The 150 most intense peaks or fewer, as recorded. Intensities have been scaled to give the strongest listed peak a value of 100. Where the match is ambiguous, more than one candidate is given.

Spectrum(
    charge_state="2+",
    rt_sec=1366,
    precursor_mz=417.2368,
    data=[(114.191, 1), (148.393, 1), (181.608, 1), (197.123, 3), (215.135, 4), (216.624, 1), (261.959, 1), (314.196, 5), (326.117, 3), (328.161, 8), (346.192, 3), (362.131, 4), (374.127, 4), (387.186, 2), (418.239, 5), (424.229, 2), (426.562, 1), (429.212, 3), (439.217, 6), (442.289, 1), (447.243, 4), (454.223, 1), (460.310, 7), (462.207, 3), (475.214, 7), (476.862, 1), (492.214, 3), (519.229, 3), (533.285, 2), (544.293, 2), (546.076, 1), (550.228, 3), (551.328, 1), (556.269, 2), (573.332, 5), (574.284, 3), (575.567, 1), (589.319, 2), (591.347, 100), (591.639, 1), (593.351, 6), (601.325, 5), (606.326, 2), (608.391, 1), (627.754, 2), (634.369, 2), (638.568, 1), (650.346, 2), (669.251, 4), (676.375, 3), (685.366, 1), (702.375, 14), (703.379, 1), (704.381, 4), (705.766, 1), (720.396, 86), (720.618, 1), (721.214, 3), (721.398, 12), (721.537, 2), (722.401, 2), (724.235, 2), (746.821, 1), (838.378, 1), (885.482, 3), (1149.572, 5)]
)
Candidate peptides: {"LEMTLVK": "85%", "another sequence or form": "15%"}
Modified residues: none
Formula: C37H68N8O11S
Calculated mass: 832.4728 Da
Precursor error: -16.5 ppm
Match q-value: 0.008
Protein's organism: Periconia digitata
Order not shown by the fragments: L5-K7
Peak identities:
460.31,y4
591.35,y5
720.40,y6
475.21,b4
573.33,y5-H2O
702.38,y6-H2O
215.14,a2
703.38,y6-H2O M+1
721.40,y6 M+1
722.40,y6 M+2

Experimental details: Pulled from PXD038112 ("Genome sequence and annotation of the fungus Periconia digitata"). The sample analysed here came from Periconia digitata. Peptides were generated by digestion with trypsin. Instrument of acquisition: timsTOF Pro.